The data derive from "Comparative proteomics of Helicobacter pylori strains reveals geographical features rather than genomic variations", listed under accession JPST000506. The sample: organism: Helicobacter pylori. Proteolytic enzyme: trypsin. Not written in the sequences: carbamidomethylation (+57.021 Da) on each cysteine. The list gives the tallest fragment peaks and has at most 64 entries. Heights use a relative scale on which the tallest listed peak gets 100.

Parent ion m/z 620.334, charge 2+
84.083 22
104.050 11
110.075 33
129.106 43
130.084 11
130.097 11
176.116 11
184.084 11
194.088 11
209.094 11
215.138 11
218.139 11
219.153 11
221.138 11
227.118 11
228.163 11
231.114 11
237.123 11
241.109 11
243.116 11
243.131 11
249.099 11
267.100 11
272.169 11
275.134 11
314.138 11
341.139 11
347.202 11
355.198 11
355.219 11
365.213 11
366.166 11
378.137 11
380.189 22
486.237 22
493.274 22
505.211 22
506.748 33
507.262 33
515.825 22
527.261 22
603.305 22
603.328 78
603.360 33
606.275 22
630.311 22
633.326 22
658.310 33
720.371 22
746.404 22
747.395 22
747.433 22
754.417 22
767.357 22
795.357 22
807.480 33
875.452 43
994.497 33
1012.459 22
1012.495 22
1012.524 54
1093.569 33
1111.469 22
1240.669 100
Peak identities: y3 +HAK (355.219), y4 +M (486.237), y5 +F (633.326), y6 +L (746.404), y7 +E (875.452), y8 +H (1012.495), y8^2+ (506.748), b2 +KV (228.163), b6 (754.417), b9 +MHA (1093.569), y1-17 (130.084), y8-18 (994.497), internal HEL (380.189), internal HELF (527.261), Imm-K-17 (84.083), Imm-M (104.050)
Ranking:
- KVHELFMHAK - confident
Intensity explained: 26%; Bond coverage: 7 of 9